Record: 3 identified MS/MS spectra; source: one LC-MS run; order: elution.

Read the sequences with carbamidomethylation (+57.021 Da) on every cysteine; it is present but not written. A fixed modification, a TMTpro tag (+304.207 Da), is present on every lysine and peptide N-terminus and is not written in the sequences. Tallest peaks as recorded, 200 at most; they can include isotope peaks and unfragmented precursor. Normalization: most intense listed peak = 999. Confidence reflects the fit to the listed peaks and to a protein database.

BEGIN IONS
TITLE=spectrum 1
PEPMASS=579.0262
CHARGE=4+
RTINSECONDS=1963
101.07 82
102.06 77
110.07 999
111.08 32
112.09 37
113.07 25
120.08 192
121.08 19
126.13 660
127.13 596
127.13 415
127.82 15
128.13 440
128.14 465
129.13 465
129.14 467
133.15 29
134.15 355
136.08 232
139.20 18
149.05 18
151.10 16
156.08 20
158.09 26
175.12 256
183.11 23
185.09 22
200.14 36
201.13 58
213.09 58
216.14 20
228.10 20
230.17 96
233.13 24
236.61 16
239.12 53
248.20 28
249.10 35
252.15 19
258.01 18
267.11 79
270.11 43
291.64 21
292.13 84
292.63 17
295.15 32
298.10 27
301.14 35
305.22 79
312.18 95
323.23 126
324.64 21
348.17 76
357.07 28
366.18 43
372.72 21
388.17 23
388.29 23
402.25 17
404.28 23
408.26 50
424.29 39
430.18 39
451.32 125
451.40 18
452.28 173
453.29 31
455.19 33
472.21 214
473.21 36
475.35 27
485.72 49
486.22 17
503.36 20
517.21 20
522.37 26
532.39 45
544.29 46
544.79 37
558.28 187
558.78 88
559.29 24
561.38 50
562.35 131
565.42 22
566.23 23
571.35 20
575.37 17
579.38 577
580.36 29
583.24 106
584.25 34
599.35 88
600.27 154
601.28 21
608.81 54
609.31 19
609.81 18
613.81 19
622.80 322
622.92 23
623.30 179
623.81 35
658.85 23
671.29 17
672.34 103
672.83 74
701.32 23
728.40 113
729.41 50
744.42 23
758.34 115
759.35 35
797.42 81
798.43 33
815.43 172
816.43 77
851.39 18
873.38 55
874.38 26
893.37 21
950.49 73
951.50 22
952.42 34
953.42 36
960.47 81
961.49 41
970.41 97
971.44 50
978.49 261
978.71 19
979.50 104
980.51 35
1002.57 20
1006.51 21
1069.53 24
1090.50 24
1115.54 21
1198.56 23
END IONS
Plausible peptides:
1. FFESYHEVPDGTQCHR (0.99)
PTMs: only the fixed ones; Calculated mass: 2312.0605 Da; Bonds covered: 14 of 15; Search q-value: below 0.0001; Residues the ladder does not order: P9-D10
Fragment ions:
  101.07 immonium Q
  102.06 immonium E
  110.07 immonium H
  111.08 immonium H isotope
  112.09 immonium R-17
  120.08 immonium F
  121.08 immonium F isotope
  126.13 tag reporter
  127.13 tag reporter
  127.13 tag reporter
  128.13 tag reporter
  128.14 tag reporter
  129.13 tag reporter
  129.14 tag reporter
  133.15 tag reporter
  134.15 tag reporter
  136.08 immonium Y
  158.09 y1-17
  175.12 y1
  185.09 int PD-28
  213.09 int PD
  228.10 y3-17^2+
  236.61 y3^2+
  239.12 int HE-28
  249.10 int HE-18
  267.11 int HE
  270.11 int PDG
  292.13 y4-17^2+
  292.63 y4-17^2+ isotope
  295.15 y2-17
  298.10 int CH
  305.22 whole tag
  312.18 y2
  424.29 a1
  452.28 b1
  455.19 y3-17
  472.21 y3
  485.72 y8^2+
  486.22 y8^2+ isotope
  517.21 int ESYH
  558.28 b6^2+
  558.78 b6^2+ isotope
  559.29 b6^2+ 2nd isotope
  571.35 a2
  583.24 y4-17
  584.25 y4-17 isotope
  599.35 b2
  600.27 y4
  622.80 b7^2+
  623.30 b7^2+ isotope
  623.81 b7^2+ 2nd isotope
  672.34 b8^2+
  701.32 y5
  728.40 b3
  729.41 b3 isotope
  758.34 y6
  759.35 y6 isotope
  797.42 b4-18
  798.43 b4-18 isotope
  815.43 b4
  816.43 b4 isotope
  950.49 a5
  951.50 a5 isotope
  952.42 y8-18
  953.42 y8-18 isotope
  960.47 b5-18
  970.41 y8
  978.49 b5
  979.50 b5 isotope
  980.51 b5 2nd isotope
  1115.54 b6

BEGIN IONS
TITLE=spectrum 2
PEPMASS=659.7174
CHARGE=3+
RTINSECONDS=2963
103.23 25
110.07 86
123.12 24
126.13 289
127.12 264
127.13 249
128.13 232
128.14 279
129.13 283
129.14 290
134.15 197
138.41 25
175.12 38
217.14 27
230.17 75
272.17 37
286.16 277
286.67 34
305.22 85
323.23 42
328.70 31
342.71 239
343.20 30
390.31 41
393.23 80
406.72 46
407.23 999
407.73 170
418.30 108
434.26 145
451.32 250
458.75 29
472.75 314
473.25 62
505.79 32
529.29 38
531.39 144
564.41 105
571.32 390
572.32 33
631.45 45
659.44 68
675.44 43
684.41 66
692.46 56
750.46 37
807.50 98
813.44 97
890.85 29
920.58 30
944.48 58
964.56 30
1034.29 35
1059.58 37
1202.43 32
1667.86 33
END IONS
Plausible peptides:
1. EHLEMLIDQLK (0.99)
PTMs: only the fixed ones; Calculated mass: 1976.1262 Da; Bonds covered: 10 of 10; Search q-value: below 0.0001; Residues the ladder does not order: none
Fragment ions:
  110.07 immonium H
  126.13 tag reporter
  127.12 tag reporter
  127.13 tag reporter
  128.13 tag reporter
  128.14 tag reporter
  129.13 tag reporter
  129.14 tag reporter
  134.15 tag reporter
  286.16 b2^2+
  286.67 b2^2+ isotope
  305.22 whole tag
  342.71 b3^2+
  407.23 b4^2+
  407.73 b4^2+ isotope
  434.26 b1
  451.32 y1
  472.75 b5^2+
  473.25 b5^2+ isotope
  529.29 b6^2+
  564.41 y2
  571.32 b2
  572.32 b2 isotope
  675.44 y3-17
  684.41 b3
  692.46 y3
  807.50 y4
  813.44 b4
  920.58 y5
  944.48 b5

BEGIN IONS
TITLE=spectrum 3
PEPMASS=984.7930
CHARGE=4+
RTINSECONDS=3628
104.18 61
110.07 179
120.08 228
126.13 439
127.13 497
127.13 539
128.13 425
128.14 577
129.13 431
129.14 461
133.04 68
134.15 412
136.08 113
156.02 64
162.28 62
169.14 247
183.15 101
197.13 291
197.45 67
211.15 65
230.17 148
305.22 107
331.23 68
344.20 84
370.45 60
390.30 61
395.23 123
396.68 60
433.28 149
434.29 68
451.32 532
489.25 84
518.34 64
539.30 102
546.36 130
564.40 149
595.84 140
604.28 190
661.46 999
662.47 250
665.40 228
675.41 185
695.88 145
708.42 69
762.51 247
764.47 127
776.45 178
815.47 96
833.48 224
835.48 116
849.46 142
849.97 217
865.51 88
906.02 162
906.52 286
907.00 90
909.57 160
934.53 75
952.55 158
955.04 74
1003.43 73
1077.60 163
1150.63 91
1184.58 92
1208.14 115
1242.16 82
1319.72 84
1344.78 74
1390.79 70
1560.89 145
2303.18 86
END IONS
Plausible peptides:
1. QIETGPFLEAVAHLPPFFDCLGSPVFTPIK (0.90)
PTMs: only the fixed ones; Calculated mass: 3935.1193 Da; Bonds covered: 15 of 29; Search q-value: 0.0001; Residues the ladder does not order: P6-F7, L8-E9, A10-A12, P15-V25
Fragment ions:
  110.07 immonium H
  120.08 immonium F
  126.13 tag reporter
  127.13 tag reporter
  127.13 tag reporter
  128.13 tag reporter
  128.14 tag reporter
  129.13 tag reporter
  129.14 tag reporter
  133.04 immonium C(cam)
  134.15 tag reporter
  169.14 int PV-28
  183.15 int LP-28
  197.13 int PV
  211.15 int LP
  305.22 whole tag
  331.23 y3^2+
  344.20 int PVF
  433.28 b1
  451.32 y1
  489.25 int PPFF
  546.36 b2
  564.40 y2
  604.28 int PPFFD
  661.46 y3
  662.47 y3 isotope
  675.41 b3
  762.51 y4
  776.45 b4
  815.47 b5-18
  833.48 b5
  849.46 b13^2+
  849.97 b13^2+ isotope
  906.02 b14^2+
  906.52 b14^2+ isotope
  909.57 y5
  1077.60 b7
  1319.72 b9
  1560.89 b12

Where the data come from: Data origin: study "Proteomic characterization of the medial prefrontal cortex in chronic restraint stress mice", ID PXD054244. The sample originates from Mus musculus. Sample details: material: medial prefrontal cortex. The sample was digested using trypsin. Spectrometer: Orbitrap Fusion Lumos.